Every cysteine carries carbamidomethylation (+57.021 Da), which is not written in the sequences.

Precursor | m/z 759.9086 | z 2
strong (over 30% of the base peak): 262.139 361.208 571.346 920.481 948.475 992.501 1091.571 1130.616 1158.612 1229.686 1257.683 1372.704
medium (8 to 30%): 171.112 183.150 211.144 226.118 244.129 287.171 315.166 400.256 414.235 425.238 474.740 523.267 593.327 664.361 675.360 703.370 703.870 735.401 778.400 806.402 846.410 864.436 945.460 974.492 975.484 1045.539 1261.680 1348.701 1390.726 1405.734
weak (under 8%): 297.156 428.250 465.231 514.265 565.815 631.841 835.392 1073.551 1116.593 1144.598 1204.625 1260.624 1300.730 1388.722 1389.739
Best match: IGSGLVQEAAPLVDK with a sodium ion in place of a proton (+21.982 Da); the site is not settled
Probability: 0.90
Competing matches: -
Precursor neutral mass: 1517.803 Da
Explained peaks: {"262.139": "y_2", "948.475": "b_10", "1229.686": "a_13", "1158.612": "b_12", "1130.616": "a_12", "1372.704": "b_14", "361.208": "y_3", "1091.571": "y_10", "992.501": "y_9", "920.481": "a_10", "1257.683": "b_13", "571.346": "y_5", "315.166": "b_4", "703.870": "y_14^2 13C", "703.370": "y_14^2", "400.256": "a_5", "864.436": "y_8", "287.171": "a_4", "211.144": "int(PL)", "975.484": "y_9-17", "1405.734": "y_14", "806.402": "b_8", "171.112": "b_2", "183.150": "int(PL-28)", "425.238": "int(PLVD)", "974.492": "y_9-18", "244.129": "y_2-18", "1261.680": "y_12", "1045.539": "b_11", "1348.701": "y_13", "297.156": "b_4-18", "428.250": "b_5", "1073.551": "y_10-18"}

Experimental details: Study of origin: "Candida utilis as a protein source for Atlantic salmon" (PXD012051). The sample was sourced from Salmo salar. Recorded for this sample: material: blood plasma. Enzyme: trypsin. Instrument: Q Exactive.